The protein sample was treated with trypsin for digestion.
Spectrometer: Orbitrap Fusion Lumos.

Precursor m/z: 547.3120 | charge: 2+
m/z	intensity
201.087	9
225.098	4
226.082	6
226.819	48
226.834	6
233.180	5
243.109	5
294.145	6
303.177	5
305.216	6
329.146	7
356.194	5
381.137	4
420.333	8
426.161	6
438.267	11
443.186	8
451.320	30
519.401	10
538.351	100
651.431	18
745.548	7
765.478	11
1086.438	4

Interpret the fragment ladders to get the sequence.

The precursor ion at m/z 547.3120 carries charge 2+, so its neutral mass is 1092.609 Da.

y ladder as read from the C-terminus, with water plus a proton (19.018) as the base:
y1 451.320: +432.302 = K(+304.21)
y2 538.351: +87.031 = S
y3 651.431: +113.080 = L/I
y4 765.478: +114.047 = N
Difference between MH+ and the last y ion: 328.14 = an open gap

The b-ion series, read from the N-terminus, with a start of 1.007 (one proton):
b2 201.087: +200.080 = a gap that fits A + E, or C + P (order open)
b3 329.146: +128.059 = Q
b4 443.186: +114.040 = N
Last b ion to MH+ minus water: 632.42 = an open gap

That gives [200.080 Da]QNLSK(+304.21); these steps do not settle the rest. Read L as L or I.

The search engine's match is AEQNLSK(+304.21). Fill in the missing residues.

Gap 200.080 -> AE (200.080)
Its calculated mass is 1092.610 Da, and the precursor gives 1092.609.

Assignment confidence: 0.99
Peak identities: y1 = 451.320, y2 = 538.351, y3 = 651.431, y4 = 765.478, b2 = 201.087, b3 = 329.146, b4 = 443.186, y5-H2O 2+ = 438.267, b4-NH3 = 426.161, internal QN = 243.109, internal QNL = 356.194, cleaved tag = 305.216